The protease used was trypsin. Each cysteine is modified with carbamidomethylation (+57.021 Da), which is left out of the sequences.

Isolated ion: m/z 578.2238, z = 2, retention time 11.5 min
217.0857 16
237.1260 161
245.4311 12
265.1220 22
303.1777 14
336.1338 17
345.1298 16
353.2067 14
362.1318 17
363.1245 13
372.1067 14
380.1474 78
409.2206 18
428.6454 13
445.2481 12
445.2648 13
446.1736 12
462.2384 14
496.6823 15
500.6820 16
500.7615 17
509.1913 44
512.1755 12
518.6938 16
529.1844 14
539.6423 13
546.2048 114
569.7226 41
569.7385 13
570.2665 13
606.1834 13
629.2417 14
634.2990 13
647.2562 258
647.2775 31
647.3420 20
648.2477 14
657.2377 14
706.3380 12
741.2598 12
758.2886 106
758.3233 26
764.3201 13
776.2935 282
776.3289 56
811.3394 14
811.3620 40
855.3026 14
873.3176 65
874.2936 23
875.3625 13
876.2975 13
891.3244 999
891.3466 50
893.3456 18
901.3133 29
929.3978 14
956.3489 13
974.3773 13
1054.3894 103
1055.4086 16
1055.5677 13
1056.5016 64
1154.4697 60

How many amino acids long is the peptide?
A total of 8 residues.

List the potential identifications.
TYDETY(+79.97)QR
Confidence: 99%
Also possible: -

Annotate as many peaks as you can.
a2+ = 237.1260, b2+ = 265.1220, y2+ = 303.1777, b3-H2O+ = 362.1318, b3+ = 380.1474, y6++ = 446.1736, b4+ = 509.1913, y7-H2O++ = 518.6938, y3-NH3+ = 529.1844, y3+ = 546.2048, y4-H2O+ = 629.2417, y4+ = 647.2562, y5-H2O+ = 758.2886, y5+ = 776.2935, y6-H2O+ = 873.3176, y6-NH3+ = 874.2936, y6+ = 891.3244, y7+ = 1054.3894